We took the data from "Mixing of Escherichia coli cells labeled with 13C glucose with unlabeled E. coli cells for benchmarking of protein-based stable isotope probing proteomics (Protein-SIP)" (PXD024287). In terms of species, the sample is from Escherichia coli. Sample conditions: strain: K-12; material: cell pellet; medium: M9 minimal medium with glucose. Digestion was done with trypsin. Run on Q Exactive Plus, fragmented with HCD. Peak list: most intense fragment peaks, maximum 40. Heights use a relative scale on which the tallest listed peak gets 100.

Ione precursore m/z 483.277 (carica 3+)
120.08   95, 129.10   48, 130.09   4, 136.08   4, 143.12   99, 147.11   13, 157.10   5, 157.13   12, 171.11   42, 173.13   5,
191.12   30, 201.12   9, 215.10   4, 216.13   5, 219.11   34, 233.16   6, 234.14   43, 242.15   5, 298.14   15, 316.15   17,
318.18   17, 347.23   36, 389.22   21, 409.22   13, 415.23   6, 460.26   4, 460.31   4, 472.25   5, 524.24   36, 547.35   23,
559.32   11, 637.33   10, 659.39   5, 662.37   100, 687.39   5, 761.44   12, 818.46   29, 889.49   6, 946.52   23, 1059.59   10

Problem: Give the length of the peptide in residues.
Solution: 15 amino acid residues.

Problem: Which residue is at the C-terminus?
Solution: Lysine, K.

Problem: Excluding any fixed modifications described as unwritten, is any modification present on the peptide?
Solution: The answer is no.

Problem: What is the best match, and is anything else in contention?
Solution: AVFALGAGVDSILSK
Certainty: 0.99

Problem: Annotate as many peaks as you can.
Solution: 120.08 = immonium F, 129.10 = y1-H2O, 130.09 = y1-NH3, 143.12 = a2, 147.11 = y1, 157.10 = int. GV, 171.11 = b2, 173.13 = int. SI-CO, 191.12 = int. FA-CO, 201.12 = int. SI, 215.10 = int. VD, 216.13 = y2-H2O, 219.11 = int. FA, 234.14 = y2, 242.15 = int. ALG, 298.14 = int. DSI-H2O, 316.15 = int. DSI, 318.18 = b3, 347.23 = y3, 389.22 = b4, 460.31 = y4, 547.35 = y5, 559.32 = b6, 659.39 = a8, 662.37 = y6, 687.39 = b8, 761.44 = y7, 818.46 = y8, 889.49 = y9, 946.52 = y10, 1059.59 = y11

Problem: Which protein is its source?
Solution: Glyoxylate/hydroxypyruvate reductase A (ghrA, Q8X9K1), residues 59 to 73.